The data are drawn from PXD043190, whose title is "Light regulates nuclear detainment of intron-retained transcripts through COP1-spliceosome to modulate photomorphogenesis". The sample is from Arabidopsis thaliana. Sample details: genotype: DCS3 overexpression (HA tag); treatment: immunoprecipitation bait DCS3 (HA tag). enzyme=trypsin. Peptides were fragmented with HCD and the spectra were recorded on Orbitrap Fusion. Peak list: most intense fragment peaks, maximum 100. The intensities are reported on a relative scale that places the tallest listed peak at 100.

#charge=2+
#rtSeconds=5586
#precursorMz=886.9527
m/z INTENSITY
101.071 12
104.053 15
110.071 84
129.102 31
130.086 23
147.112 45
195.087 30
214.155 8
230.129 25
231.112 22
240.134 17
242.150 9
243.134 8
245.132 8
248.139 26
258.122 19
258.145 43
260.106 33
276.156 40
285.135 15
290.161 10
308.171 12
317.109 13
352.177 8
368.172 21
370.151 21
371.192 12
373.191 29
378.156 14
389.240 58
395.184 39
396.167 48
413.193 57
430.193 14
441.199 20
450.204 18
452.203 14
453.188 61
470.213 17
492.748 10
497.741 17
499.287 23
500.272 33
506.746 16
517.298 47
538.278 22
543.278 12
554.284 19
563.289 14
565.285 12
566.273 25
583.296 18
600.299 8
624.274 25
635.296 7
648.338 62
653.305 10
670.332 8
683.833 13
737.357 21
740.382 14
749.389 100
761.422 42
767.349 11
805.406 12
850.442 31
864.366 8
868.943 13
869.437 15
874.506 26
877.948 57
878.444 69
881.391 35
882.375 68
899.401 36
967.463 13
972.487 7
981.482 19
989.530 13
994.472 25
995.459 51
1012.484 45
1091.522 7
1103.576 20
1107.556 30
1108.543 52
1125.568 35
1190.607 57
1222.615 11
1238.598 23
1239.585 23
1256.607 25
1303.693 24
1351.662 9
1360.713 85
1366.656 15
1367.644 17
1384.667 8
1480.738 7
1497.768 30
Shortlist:
  QFHGLSNDILMQLEK | almost certain, 99%
PTMs: none | Formula: C78H125N21O24S | Calculated mass: 1771.8927 Da | Precursor error: -1.0 ppm | Backbone bonds with an ion: 12 of 14 | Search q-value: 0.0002 | Residues the ladder does not order: Q1-H3
Peak assignments:
| m/z | ion |
|---|---|
| 101.07 | a1 |
| 104.05 | imm M |
| 110.07 | imm H |
| 129.10 | y1-H2O |
| 130.09 | y1-NH3 |
| 147.11 | y1 |
| 195.09 | int. HG |
| 214.16 | int. QL-CO |
| 242.15 | int. QL |
| 243.13 | int. LE |
| 245.13 | int. LM |
| 248.14 | a2 |
| 258.12 | b2-H2O |
| 258.15 | y2-H2O |
| 260.11 | int. MQ |
| 276.16 | y2 |
| 285.14 | int. FH |
| 308.17 | int. HGL |
| 317.11 | int. SND |
| 371.19 | int. QLE |
| 373.19 | int. LMQ |
| 389.24 | y3 |
| 395.18 | b3-H2O |
| 396.17 | b3-NH3 |
| 413.19 | b3 |
| 430.19 | int. LSND |
| 441.20 | b8-H2O 2+ |
| 450.20 | b8 2+ |
| 452.20 | b4-H2O |
| 453.19 | b4-NH3 |
| 470.21 | b4 |
| 497.74 | b9-H2O 2+ |
| 499.29 | y4-H2O |
| 500.27 | y4-NH3 |
| 506.75 | b9 2+ |
| 517.30 | y4 |
| 554.28 | b10-H2O 2+ |
| 563.29 | b10 2+ |
| 565.29 | b5-H2O |
| 566.27 | b5-NH3 |
| 583.30 | b5 |
| 648.34 | y5 |
| 653.31 | b6-NH3 |
| 670.33 | b6 |
| 683.83 | b12-H2O 2+ |
| 761.42 | y6 |
| 767.35 | b7-NH3 |
| 874.51 | y7 |
| 877.95 | precursor-H2O 2+ |
| 878.44 | precursor-NH3 2+ |
| 881.39 | b8-H2O |
| 882.38 | b8-NH3 |
| 899.40 | b8 |
| 989.53 | y8 |
| 994.47 | b9-H2O |
| 995.46 | b9-NH3 |
| 1012.48 | b9 |
| 1103.58 | y9 |
| 1107.56 | b10-H2O |
| 1108.54 | b10-NH3 |
| 1125.57 | b10 |
| 1190.61 | y10 |
| 1238.60 | b11-H2O |
| 1239.59 | b11-NH3 |
| 1256.61 | b11 |
| 1303.69 | y11 |
| 1360.71 | y12 |
| 1366.66 | b12-H2O |
| 1367.64 | b12-NH3 |
| 1384.67 | b12 |